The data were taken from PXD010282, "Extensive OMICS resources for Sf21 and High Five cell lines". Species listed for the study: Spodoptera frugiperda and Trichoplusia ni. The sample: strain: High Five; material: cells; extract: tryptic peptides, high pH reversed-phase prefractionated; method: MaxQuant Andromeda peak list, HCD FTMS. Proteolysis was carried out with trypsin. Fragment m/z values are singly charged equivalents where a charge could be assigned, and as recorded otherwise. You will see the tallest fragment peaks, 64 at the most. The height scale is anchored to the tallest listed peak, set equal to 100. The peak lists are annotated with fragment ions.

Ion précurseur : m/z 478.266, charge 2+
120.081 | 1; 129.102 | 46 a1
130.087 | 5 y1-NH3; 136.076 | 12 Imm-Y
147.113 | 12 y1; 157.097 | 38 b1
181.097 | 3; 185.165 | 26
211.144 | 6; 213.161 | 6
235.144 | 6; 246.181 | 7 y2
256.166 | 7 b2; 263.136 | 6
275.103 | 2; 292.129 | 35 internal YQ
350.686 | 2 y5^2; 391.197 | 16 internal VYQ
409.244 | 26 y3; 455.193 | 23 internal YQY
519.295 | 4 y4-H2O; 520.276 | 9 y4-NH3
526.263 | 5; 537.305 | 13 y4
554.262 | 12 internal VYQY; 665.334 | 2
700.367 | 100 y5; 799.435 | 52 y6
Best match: [+43.0058]-LVYQYVK
Certainty: 90%
Also possible: none close
Modified residues: carbamylation on the N-terminus
Elemental formula: C46H70N10O12
Theoretical neutral mass: 954.5175 Da
Explained intensity: 87%
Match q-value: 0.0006
Residues the ladder does not order: none